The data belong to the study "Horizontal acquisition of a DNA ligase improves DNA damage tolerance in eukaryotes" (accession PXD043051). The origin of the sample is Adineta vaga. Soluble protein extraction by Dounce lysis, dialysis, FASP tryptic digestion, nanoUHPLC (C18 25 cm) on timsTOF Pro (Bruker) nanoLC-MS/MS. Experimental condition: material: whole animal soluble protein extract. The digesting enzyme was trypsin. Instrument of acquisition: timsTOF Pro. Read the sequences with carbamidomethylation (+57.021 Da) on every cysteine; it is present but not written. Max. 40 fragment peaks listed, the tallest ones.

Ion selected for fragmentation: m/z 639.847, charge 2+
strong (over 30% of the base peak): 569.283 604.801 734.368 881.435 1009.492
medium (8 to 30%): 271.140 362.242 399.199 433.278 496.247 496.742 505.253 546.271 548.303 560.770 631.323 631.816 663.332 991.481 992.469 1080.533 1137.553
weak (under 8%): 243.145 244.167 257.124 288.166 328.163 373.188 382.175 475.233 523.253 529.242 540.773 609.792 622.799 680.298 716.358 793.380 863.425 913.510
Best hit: HDLEGQINKPK (highly likely, 90%)
Theoretical neutral mass: 1277.6728 Da | Precursor neutral mass: 1277.679 Da | Order taken from the database: H1-L3, E4-Q6, N8-K9, P10-K11
Ion assignments: y2 at 244.167 | precursor-NH3 2+ at 631.323 | b6 at 680.298 | b7 at 793.380 | y8 at 913.510